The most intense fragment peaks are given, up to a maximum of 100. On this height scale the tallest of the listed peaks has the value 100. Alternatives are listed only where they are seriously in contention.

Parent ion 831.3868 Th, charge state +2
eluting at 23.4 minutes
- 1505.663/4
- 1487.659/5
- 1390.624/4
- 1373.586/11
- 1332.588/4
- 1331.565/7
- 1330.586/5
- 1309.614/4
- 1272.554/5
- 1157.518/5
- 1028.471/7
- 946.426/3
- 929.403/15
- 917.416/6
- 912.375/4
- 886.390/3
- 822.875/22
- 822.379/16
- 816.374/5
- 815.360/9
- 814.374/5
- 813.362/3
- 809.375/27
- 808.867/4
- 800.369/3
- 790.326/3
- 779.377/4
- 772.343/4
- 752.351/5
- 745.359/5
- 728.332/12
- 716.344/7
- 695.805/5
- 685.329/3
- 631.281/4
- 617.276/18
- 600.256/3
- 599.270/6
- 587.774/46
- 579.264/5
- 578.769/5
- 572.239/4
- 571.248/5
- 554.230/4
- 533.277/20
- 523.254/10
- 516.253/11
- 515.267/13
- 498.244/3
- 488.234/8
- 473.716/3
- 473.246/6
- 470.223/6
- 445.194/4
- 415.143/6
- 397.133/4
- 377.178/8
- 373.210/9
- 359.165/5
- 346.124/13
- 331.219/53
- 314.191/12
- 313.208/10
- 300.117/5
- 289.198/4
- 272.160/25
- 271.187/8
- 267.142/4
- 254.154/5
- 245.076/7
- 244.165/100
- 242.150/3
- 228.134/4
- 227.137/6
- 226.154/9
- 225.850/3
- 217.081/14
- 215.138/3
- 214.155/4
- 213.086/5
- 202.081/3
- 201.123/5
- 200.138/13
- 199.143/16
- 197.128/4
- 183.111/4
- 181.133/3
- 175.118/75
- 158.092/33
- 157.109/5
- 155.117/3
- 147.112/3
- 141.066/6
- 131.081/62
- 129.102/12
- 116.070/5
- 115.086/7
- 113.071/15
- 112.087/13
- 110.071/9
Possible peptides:
1. [+57.0215]-TLTDEVNSPDSDRR, probability 85%
Modified residues: carbamidomethylation on the N-terminus | Elemental formula: C65H108N22O29 | Precursor mass error: -3.7 ppm | Explained intensity: 75% | Backbone bonds with an ion: 10 of 13 | Source protein: SWI/SNF complex subunit SMARCC2 (SMARCC2, Q8TAQ2) | Location: 276-289 | Observed mass: 1660.759 Da
Identified fragments: {"112.087": "immonium R-NH3", "131.081": "a1", "157.109": "y1-H2O", "158.092": "y1-NH3", "175.118": "y1", "197.128": "internal LT-H2O", "202.081": "internal NS", "213.086": "internal PD", "215.138": "internal LT", "217.081": "internal TD", "244.165": "a2", "245.076": "internal DE", "272.160": "b2", "300.117": "internal SPD", "313.208": "y2-H2O", "314.191": "y2-NH3", "331.219": "y2", "346.124": "internal TDE", "359.165": "internal SDR", "373.210": "b3", "415.143": "internal PDSD", "445.194": "internal TDEV", "470.223": "b4-H2O", "473.716": "y8 2+", "488.234": "b4", "515.267": "y4-H2O", "516.253": "y4-NH3", "523.254": "y9 2+", "533.277": "y4", "571.248": "internal PDSDR", "578.769": "y10-H2O 2+", "579.264": "y10-NH3 2+", "587.774": "y10 2+", "599.270": "b5-H2O", "617.276": "b5", "631.281": "y5-NH3", "695.805": "y12 2+", "716.344": "b6", "728.332": "y6-NH3", "745.359": "y6", "752.351": "y13 2+", "813.362": "b7-NH3", "814.374": "y7-H2O", "815.360": "y7-NH3", "822.379": "precursor-H2O 2+", "822.875": "precursor-NH3 2+", "917.416": "b8", "929.403": "y8-NH3", "946.426": "y8", "1028.471": "y9-NH3", "1157.518": "y10-NH3", "1272.554": "y11-NH3", "1331.565": "b12", "1373.586": "y12-NH3", "1390.624": "y12", "1487.659": "b13"}

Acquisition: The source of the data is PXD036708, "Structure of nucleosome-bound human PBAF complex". The material is from Homo sapiens. Sample conditions: strain: Expi293F; material: purified recombinant PBAF complex bound to acetylated nucleosome; treatment: DSS cross-linking with ADP-BeF3. Protein cleavage by trypsin. Recorded with HCD fragmentation (instrument: Q Exactive).